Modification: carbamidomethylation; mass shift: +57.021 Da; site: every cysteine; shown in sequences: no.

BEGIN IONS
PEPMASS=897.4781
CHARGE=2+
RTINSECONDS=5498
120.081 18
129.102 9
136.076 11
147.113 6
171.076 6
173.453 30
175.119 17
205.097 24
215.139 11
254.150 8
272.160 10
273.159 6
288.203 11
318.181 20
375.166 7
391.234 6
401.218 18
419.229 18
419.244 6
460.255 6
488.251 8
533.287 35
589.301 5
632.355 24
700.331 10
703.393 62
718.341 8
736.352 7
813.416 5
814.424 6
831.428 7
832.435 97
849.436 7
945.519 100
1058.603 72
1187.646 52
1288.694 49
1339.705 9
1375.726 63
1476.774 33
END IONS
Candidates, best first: {"FGLTSTELLEAVNMLR": "almost certain, 99%"}
Modifications: none
Chemical formula: C79H132N20O25S
Calculated mass: 1792.9393 Da
Matched intensity: 82%
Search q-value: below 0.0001
Precursor neutral mass: 1792.942 Da
Stretches of unproven order: F1-G2
Peak assignments:
| m/z | ion |
|---|---|
| 175.119 | y1 |
| 288.203 | y2 |
| 419.244 | y3 |
| 533.287 | y4 |
| 632.355 | y5 |
| 703.393 | y6 |
| 832.435 | y7 |
| 945.519 | y8 |
| 1058.603 | y9 |
| 1187.646 | y10 |
| 1288.694 | y11 |
| 1476.774 | y13 |
| 205.097 | b2 |
| 318.181 | b3 |
| 419.229 | b4 |
| 736.352 | b7 |
| 849.436 | b8 |
| 814.424 | y7-H2O |
| 401.218 | b4-H2O |
| 488.251 | b5-H2O |
| 589.301 | b6-H2O |
| 718.341 | b7-H2O |
| 831.428 | b8-H2O |
| 391.234 | a4 |
| 215.139 | int LT |
| 254.150 | int GLT-H2O |
| 272.160 | int GLT |
| 120.081 | Imm-F |

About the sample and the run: The study covers Sulfurospirillum multivorans and Sulfurospirillum cavolei NBRC 109482. The proteins were cleaved with trypsin. MS/MS on Orbitrap Fusion, fragmentation by HCD.